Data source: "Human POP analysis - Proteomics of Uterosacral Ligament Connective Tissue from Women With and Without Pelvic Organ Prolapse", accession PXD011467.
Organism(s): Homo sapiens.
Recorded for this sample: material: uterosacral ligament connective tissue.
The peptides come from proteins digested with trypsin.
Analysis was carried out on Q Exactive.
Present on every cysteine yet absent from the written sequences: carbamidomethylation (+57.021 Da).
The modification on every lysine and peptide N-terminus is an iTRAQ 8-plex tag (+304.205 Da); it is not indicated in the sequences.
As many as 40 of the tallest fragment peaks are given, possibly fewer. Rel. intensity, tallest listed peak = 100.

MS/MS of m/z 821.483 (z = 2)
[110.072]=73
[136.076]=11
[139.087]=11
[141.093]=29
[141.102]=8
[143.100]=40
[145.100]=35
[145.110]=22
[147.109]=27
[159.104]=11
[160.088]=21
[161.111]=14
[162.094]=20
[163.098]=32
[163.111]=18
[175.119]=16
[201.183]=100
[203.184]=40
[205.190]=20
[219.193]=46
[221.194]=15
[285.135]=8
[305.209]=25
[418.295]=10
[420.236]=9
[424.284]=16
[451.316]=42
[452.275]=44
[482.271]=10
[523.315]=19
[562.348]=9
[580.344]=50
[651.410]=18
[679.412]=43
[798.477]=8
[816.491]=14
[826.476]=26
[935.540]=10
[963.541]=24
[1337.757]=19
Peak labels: y1 at 451.316, y4 at 816.491, b1 at 452.275, b2 at 523.315, b3 at 580.344, b4 at 679.412, b5 at 826.476, b6 at 963.541, b6++ at 482.271, y2-H2O at 562.348, y4-H2O at 798.477, a1 at 424.284, a4 at 651.410, a6 at 935.540, imm H at 110.072
Proposed sequence: FAGVFHVEK, probability 0.99
Calculated monoisotopic mass: 1640.9500 Da | Backbone bonds with an ion: 7 of 8 | Residues whose order the peaks leave open: V7-E8